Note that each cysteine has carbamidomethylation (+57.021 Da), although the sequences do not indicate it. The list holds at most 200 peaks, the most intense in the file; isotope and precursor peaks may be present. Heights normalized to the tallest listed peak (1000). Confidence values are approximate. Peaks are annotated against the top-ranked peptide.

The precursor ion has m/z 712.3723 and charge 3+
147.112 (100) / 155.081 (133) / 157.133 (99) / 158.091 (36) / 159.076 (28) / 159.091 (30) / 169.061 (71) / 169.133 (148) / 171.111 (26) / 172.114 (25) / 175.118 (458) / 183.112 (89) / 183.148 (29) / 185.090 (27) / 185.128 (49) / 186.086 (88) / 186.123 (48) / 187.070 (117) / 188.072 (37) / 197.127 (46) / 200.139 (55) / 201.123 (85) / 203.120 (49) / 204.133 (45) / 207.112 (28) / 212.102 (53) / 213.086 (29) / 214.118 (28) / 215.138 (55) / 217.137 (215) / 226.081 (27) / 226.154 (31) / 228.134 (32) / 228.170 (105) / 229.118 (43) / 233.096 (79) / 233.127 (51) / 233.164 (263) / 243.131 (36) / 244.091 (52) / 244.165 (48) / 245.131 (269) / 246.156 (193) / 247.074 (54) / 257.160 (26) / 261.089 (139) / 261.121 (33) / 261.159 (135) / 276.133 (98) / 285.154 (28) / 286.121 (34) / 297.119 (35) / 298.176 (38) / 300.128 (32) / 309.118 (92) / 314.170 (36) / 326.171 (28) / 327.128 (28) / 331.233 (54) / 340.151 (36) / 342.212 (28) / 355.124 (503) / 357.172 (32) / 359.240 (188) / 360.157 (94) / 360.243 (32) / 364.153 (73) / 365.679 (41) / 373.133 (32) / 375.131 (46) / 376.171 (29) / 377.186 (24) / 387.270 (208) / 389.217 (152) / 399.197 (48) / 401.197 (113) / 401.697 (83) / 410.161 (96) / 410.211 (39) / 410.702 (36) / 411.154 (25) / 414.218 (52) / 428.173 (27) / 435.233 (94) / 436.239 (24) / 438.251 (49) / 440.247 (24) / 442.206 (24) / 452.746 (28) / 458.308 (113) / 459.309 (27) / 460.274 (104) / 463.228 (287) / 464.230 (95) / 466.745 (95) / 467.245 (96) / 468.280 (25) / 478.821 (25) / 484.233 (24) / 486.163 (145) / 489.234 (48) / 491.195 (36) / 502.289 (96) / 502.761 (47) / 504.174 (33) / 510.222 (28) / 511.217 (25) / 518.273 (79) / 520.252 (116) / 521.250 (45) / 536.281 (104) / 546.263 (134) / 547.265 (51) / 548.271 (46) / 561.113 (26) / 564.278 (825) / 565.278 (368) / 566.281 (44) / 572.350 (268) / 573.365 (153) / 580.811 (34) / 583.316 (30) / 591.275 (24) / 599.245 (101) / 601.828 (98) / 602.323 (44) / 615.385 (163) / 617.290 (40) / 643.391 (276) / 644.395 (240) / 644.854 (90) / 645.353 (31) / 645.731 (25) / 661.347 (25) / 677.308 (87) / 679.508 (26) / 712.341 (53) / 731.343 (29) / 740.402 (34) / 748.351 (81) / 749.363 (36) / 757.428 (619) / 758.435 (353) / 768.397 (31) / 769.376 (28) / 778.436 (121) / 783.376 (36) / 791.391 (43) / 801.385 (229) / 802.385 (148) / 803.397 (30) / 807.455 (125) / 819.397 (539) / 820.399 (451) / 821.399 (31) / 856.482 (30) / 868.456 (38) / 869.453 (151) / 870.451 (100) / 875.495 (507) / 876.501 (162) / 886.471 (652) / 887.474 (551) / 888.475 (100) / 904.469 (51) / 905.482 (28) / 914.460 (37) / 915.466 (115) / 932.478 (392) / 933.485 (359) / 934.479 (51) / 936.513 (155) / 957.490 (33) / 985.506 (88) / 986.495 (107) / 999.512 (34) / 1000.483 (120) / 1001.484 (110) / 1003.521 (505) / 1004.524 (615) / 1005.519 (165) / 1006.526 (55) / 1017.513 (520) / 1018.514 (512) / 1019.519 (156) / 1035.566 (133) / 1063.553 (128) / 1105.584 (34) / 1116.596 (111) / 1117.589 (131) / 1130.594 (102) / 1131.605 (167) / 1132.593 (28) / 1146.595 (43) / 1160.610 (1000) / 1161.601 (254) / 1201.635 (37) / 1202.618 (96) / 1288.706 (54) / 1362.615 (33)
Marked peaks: y10 1160.610 | y7 875.495 | y18^2 1003.521 | b4-18 355.124 | y1 175.118 | y3 387.270 | y5 615.385 | y7 isotope 876.501 | b5-18 486.163 | y9 1063.553 | y14-18^2 807.455 | y6 778.436 | b2 187.070 | b6-18 599.245 | y4 502.289 | int DML 360.157 | y11^2 644.854 | b2-18 169.061 | y11 1288.706 | int KPGM 414.218 | int GAD 244.091 | y7^2 438.251 | int PYLD 489.234 | int GADM 375.131 | b2 isotope 188.072 | int DMLM 491.195 | y1-17 158.091 | y10^2 580.811 | int PGM 286.121 | b5 504.174 | b4 373.133 | y11^2 isotope 645.353 | int MLM 376.171 | a2 159.076 | y2-17 257.160
Candidate peptides:
* EGADMLMVKPGMPYLDIVR: highly likely
Formula: C94H155N23O27S3
Monoisotopic mass: 2134.0625 Da
Source protein: Delta-aminolevulinic acid dehydratase (ALAD, A0ABI7XYL0)
Position in protein: 244-262
Protein's organism: Felis catus
Order not shown by the fragments: A3-D4, L6-V8, G11-M12, I17-V18

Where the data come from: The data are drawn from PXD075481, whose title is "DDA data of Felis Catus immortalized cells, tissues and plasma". Derived from Felis catus. Recorded for this sample: material: brain tissue; health: healthy. The proteins had been digested by trypsin. How were the spectra acquired? On Q Exactive HF, using HCD.